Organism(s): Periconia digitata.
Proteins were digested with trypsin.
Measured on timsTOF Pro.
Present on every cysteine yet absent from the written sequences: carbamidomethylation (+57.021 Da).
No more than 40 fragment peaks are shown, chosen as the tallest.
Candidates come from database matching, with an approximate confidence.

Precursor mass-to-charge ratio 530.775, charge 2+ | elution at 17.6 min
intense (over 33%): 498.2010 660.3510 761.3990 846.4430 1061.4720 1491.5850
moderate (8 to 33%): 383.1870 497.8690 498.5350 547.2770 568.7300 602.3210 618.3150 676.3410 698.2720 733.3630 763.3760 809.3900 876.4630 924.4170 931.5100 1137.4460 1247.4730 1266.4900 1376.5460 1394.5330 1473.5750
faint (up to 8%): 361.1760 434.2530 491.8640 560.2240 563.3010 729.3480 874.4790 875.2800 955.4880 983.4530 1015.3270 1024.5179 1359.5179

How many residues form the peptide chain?
It contains 10 residues.

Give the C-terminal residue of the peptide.
The residue is lysine (K).

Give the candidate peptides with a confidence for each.
EGITPESLSK
Estimated confidence: 0.99

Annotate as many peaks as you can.
b4-H2O 383.19, y4 434.25, y5 563.30, y6 660.35, y7 761.40, b8-H2O 809.39, y8 874.48, y9 931.51

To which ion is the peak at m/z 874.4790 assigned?
m/z 874.4790 = y8; the last 8 residues (ITPESLSK), charge 1+.

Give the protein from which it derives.
acetyl-CoA C-acyltransferase (PDIGIT_LOCUS3605, A0A9W4U690), residues 283 to 292.